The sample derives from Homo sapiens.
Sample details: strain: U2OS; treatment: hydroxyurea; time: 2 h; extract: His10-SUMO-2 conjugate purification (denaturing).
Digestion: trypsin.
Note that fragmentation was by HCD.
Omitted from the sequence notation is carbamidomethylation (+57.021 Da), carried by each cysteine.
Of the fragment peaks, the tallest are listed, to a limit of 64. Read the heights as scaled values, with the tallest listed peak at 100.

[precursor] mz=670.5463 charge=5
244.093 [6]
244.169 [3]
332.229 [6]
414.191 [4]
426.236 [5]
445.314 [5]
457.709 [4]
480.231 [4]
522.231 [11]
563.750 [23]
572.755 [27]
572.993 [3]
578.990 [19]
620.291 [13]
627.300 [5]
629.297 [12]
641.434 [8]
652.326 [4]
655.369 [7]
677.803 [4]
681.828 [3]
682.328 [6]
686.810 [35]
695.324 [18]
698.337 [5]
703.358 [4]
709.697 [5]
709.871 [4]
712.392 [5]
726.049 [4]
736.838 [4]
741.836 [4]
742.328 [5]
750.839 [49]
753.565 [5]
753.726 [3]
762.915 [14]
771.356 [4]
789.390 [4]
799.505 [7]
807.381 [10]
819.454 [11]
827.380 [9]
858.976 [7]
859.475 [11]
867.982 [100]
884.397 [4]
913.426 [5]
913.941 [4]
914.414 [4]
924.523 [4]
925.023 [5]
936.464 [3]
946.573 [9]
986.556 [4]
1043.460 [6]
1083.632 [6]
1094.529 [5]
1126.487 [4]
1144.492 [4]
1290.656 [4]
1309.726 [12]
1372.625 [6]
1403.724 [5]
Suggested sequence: GERHFAESETLDQLPLTNPEHFGTPVIGKK at M+1 (confidence 90%)
Modifications: none
Calculated mass: 3346.6946 Da
Explained intensity: 83%
Bond coverage: 21 of 29
Protein's organism: Homo sapiens
Observed mass: 3347.695 Da (M+1 peak)
Residues the ladder does not order: G1-H4, P19-E20, G23-T24, P25-V26, G28-K30
Annotated peaks:
| m/z | ion |
|---|---|
| 244.093 | internal DQ |
| 332.229 | y3 |
| 414.191 | b7^2+ |
| 426.236 | internal PLTN |
| 445.314 | y4 |
| 457.709 | b8^2+ |
| 480.231 | b4 |
| 522.231 | b9^2+ |
| 563.750 | b10-18^2+ |
| 572.755 | b10^2+ |
| 578.990 | y16^3+ |
| 620.291 | b11-18^2+ |
| 627.300 | b5 |
| 629.297 | b11^2+ |
| 641.434 | y6 |
| 652.326 | internal PLTNPE |
| 655.369 | y12^2+ |
| 677.803 | b12-18^2+ |
| 686.810 | b12^2+ |
| 698.337 | b6 |
| 712.392 | y13^2+ |
| 741.836 | b13-18^2+ |
| 742.328 | b13-17^2+ |
| 750.839 | b13^2+ |
| 762.915 | y14^2+ |
| 799.505 | y8 |
| 807.381 | b14^2+ |
| 819.454 | y15^2+ |
| 827.380 | b7 |
| 858.976 | y16-18^2+ |
| 859.475 | y16-17^2+ |
| 867.982 | y16^2+ |
| 914.414 | b8 |
| 924.523 | y17^2+ |
| 925.023 | y17^2+ isotope |
| 946.573 | y9 |
| 1043.460 | b9 |
| 1083.632 | y10 |
| 1126.487 | b10-18 |
| 1144.492 | b10 |
| 1309.726 | y12 |
| 1372.625 | b12 |